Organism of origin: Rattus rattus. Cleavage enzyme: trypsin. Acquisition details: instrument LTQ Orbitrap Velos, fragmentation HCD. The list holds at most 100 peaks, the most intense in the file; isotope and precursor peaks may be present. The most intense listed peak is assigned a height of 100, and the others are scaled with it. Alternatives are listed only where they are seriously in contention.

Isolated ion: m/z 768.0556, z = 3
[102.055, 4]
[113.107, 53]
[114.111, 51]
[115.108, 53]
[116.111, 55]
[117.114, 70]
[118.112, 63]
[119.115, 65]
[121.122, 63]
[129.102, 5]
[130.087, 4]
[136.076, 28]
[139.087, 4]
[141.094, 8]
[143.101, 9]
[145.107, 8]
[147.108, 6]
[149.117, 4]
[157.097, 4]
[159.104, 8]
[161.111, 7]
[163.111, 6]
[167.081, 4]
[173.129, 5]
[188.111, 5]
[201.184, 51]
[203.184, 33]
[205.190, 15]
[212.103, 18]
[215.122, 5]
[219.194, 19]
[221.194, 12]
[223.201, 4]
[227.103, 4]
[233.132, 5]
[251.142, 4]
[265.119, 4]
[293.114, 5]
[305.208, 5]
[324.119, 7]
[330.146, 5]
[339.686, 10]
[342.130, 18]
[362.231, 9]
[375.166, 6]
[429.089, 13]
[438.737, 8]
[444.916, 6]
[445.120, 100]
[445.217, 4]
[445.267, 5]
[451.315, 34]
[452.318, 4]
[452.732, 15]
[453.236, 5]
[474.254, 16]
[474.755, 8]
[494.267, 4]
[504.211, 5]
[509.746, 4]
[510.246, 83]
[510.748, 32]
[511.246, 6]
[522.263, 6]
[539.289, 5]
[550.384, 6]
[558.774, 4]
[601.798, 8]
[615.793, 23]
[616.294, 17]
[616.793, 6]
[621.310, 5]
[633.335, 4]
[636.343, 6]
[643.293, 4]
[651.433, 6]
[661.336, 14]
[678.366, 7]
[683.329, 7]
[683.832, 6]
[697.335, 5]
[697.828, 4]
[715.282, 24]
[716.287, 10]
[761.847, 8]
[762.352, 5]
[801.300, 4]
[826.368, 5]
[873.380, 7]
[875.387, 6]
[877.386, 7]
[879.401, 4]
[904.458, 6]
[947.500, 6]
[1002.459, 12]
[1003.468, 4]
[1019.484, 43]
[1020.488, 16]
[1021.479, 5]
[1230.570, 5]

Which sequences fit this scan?
- [iTRAQ8plex]-GC[Carbamidomethyl]RPEDPNYEETVK[iTRAQ8plex] - high

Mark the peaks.
451.315 y1, 550.384 y2, 651.433 y3, 362.231 b1, 522.263 b2, 678.366 b3, 339.686 b3(2+), 904.458 b5, 452.732 b5(2+), 1019.484 b6, 510.246 b6(2+), 558.774 b7(2+), 1230.570 b8, 615.793 b8(2+), 761.847 b10(2+), 826.368 b11(2+), 633.335 y8-18(2+), 661.336 b3-17, 1002.459 b6-17, 494.267 a2, 324.119 internal-PED-18, 342.130 internal-PED, 375.166 internal-PNY, 504.211 internal-PNYE, 716.287 internal-PEDPNY, 102.055 immonium E, 136.076 immonium Y, 305.208 whole tag, 113.107 reporter ion, 114.111 reporter ion, 115.108 reporter ion, 116.111 reporter ion, 117.114 reporter ion, 118.112 reporter ion, 119.115 reporter ion, 121.122 reporter ion, 452.318 y1 M+1, 453.236 b5(2+) M+1, 510.748 b6(2+) M+1, 511.246 b6(2+) M+2, 616.294 b8(2+) M+1, 616.793 b8(2+) M+2, 762.352 b10(2+) M+1, 1003.468 b6-17 M+1, 1020.488 b6 M+1, 1021.479 b6 M+2

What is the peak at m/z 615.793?
Peak at m/z 615.793, assigned b8(2+): the first 8 residues (GCRPEDPN), charge 2+.

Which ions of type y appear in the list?
y1, y2 and y3.

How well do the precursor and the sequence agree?
theoretical_mz=768.0580; error=-3.1 ppm.